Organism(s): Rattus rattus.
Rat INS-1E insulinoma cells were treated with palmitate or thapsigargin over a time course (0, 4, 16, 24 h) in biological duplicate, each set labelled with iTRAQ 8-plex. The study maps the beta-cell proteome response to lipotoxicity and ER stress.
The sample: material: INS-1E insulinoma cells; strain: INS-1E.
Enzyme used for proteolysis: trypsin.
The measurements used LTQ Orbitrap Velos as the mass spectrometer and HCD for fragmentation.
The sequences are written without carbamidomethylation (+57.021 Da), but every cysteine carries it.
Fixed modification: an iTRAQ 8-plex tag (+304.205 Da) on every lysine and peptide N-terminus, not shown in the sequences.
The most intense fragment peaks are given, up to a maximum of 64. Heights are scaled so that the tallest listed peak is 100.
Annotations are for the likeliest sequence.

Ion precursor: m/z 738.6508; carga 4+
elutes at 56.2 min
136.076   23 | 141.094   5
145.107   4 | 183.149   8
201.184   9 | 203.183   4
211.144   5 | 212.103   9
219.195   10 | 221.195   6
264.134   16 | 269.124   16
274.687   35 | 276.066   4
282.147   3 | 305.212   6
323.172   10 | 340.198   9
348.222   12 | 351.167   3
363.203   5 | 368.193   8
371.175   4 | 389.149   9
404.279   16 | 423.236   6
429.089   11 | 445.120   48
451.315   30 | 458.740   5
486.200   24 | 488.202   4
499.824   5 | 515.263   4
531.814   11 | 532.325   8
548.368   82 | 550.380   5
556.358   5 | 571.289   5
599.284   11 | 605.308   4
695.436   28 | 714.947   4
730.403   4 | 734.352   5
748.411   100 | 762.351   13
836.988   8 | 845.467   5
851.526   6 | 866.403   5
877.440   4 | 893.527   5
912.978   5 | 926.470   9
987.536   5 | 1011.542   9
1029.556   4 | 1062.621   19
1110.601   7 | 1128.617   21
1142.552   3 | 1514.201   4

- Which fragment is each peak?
  y1+ +K 451.32; y2+ +P 548.37; y2++ 274.69; y3+ +F 695.44; y3++ 348.22; y5+ +GV 851.53; y7+ +PN 1062.62; y7++ 531.81; b1+ +V 404.28; b4+ +QTD 748.41; b5+ +P 845.47; b7+ +PS 1029.56; b8+ +V 1128.62; b4-H2O+ 730.40; b7-H2O+ 1011.54; b8-H2O+ 1110.60; int(PI-CO) 183.15; int(PI) 211.14; int(PN) 212.10; int(PPS-H2O) 264.13; int(PNG) 269.12; int(CD) 276.07; int(PPS) 282.15; int(PNGV) 368.19; int(PIC) 371.18; int(ICD) 389.15; int(PICD) 486.20; int(PNGVF) 515.26; int(PICDL) 599.28; int(PICDLY) 762.35; immonium Y 136.08; cleaved tag 305.21

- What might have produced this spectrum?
  VQTDPPSVPICDLYPNGVFPK
Reliability: almost certain, 99%

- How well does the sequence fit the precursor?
  The deviation from the calculated m/z of 738.6504 is +0.6 ppm.